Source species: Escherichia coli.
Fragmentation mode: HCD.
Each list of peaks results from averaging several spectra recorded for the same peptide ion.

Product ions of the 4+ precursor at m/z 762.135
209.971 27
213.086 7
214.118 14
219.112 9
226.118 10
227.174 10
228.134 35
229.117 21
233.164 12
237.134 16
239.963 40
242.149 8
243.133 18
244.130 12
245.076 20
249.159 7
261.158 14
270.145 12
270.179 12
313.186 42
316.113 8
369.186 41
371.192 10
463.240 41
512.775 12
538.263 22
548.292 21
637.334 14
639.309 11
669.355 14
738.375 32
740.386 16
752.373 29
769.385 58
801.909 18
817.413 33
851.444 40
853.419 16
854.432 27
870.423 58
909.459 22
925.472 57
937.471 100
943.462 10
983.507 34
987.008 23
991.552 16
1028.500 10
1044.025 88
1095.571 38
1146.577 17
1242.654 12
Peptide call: LGGAQEIANAVAFLASDEAAYITGETLHVN 90%
Modifications: none
Monoisotopic mass: 3044.5091 Da
Share of listed intensity explained: 36%
Source protein: 3-oxoacyl-[acyl-carrier-protein] reductase FabG (fabG, P0AEK2)
Location: 209-238
Fragment annotation: y2-H2O = 214.118; b3 = 228.134; int(AVA) = 242.149; int(DEA) = 316.113; y3 = 369.186; int(QEI) = 371.192; b6-H2O = 538.263; b7 = 669.355; b8 = 740.386; y7 = 769.385; b9 = 854.432; y8 = 870.423; b10 = 925.472; y9 = 983.507; b12 = 1095.571; y10 = 1146.577; b13 = 1242.654